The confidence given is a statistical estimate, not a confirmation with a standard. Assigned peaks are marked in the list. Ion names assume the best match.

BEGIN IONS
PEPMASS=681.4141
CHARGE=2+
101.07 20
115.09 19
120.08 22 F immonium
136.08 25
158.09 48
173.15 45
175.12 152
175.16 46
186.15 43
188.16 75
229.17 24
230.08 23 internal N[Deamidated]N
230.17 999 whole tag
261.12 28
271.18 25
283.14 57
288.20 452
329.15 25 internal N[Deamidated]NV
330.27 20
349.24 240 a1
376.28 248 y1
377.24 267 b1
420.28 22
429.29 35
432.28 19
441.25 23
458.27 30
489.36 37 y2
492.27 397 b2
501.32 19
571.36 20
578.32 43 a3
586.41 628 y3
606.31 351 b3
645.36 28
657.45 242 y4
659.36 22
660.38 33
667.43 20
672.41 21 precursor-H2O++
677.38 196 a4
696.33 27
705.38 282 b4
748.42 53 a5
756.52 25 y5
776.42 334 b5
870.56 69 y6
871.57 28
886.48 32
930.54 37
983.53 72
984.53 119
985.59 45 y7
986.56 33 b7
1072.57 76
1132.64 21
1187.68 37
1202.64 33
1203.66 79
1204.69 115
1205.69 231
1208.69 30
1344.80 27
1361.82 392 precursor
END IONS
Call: [TMT6plex]-FN[Deamidated]NVAPLK[TMT6plex] (99%)
Modified residues: a TMT 6/10/11-plex tag on the N-terminus, deamidation on N2 and a TMT 6/10/11-plex tag on K8
Molecular formula: C58[13C]8H106N12[15N]2O16
Bonds covered: 7 of 7
Protein: Contactin-associated protein 1 (Cntnap1, O54991)
Protein positions: 1216-1223
Species: Mus musculus
Order not fixed by the main ion series: none

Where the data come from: The sample analysed here came from Mus musculus. Protein cleavage by trypsin. The peptides were measured on LTQ Orbitrap Velos. The software merged each recognised isotope cluster into one peak at charge 1.